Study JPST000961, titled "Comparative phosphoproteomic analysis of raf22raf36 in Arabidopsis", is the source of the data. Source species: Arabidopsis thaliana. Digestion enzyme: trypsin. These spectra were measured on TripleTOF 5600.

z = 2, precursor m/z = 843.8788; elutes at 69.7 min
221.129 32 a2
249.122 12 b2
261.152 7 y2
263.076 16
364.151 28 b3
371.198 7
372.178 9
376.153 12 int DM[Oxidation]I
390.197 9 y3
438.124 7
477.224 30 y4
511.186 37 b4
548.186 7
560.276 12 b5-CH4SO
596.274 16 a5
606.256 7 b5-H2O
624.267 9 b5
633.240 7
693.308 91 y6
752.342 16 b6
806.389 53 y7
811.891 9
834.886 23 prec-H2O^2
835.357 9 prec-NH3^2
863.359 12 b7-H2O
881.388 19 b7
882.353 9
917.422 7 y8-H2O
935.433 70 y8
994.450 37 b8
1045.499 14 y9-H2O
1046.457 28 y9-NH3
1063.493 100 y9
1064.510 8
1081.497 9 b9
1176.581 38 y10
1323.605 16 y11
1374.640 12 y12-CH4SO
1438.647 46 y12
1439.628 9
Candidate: TFDM[Oxidation]IQEISESENK [0.99]
Mods: oxidation on M4; Backbone bonds with an ion: 11 of 13; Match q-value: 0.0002; Stretches of unproven order: T1-F2, N13-K14